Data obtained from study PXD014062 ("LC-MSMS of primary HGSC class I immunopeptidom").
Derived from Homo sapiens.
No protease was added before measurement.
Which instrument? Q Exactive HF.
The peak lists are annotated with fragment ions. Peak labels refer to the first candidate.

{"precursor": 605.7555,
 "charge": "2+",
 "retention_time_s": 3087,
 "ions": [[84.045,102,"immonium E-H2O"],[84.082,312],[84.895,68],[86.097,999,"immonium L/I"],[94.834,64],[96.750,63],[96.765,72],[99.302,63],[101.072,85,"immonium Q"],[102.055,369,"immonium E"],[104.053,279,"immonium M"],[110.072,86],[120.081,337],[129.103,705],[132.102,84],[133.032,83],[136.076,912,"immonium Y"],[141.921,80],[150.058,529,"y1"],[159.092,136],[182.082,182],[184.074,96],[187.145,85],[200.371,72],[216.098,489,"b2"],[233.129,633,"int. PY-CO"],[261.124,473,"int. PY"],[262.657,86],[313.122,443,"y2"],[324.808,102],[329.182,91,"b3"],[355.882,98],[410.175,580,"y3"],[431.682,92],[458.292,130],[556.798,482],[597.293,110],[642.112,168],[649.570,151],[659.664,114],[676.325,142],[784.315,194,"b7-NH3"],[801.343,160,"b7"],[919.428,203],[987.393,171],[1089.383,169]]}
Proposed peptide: SQIDNNEPYM (almost certain)
Modifications: none | Chemical formula: C50H75N13O20S | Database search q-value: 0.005 | From protein: Eukaryotic translation initiation factor 3 subunit I (EIF3I, Q13347) | Position in protein: 131-140 | Organism: Homo sapiens | Residues whose order the peaks leave open: S1-Q2, D4-E7